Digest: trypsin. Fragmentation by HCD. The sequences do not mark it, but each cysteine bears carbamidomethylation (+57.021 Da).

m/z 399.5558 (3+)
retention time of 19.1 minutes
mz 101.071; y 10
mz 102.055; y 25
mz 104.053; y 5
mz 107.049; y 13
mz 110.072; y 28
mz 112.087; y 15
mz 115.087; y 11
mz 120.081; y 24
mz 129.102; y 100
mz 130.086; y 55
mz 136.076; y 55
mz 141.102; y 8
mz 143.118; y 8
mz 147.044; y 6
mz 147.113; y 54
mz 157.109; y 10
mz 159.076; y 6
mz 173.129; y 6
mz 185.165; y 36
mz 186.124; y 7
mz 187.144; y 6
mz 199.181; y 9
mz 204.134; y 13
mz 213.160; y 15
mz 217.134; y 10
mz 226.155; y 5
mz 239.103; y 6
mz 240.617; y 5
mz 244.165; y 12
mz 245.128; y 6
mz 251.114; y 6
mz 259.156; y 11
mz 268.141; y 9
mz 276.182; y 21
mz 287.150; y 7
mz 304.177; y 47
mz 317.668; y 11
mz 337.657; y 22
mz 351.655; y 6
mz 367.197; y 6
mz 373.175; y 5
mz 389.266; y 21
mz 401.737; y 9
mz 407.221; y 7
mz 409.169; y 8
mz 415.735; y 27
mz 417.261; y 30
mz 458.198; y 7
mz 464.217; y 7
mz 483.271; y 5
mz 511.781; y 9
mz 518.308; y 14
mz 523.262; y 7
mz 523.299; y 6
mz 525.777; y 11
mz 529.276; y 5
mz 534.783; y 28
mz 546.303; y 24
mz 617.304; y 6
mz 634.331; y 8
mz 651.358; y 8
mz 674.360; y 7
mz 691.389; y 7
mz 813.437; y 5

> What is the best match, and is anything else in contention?
1. RFLEQRYGK	0.99

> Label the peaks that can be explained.
y1	147.113
y2	204.134
y3	367.197
y4	523.299
y5	651.358
b2	304.177
b3	417.261
b4	546.303
b5	674.360
b6 2+	415.735
b8 2+	525.777
y1-H2O	129.102
y1-NH3	130.086
y2-H2O	186.124
y5-NH3	634.331
y5-NH3 2+	317.668
b2-NH3	287.150
b4-NH3	529.276
b6-NH3	813.437
b6-NH3 2+	407.221
a2	276.182
a3	389.266
a4	518.308
imm(Q)	101.071
imm(E)	102.055
imm(R-NH3)	112.087
imm(F)	120.081
imm(Y)	136.076

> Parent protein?
E3 ubiquitin-protein ligase RNF14 (Rnf14, Q9JI90), residues 374 to 382.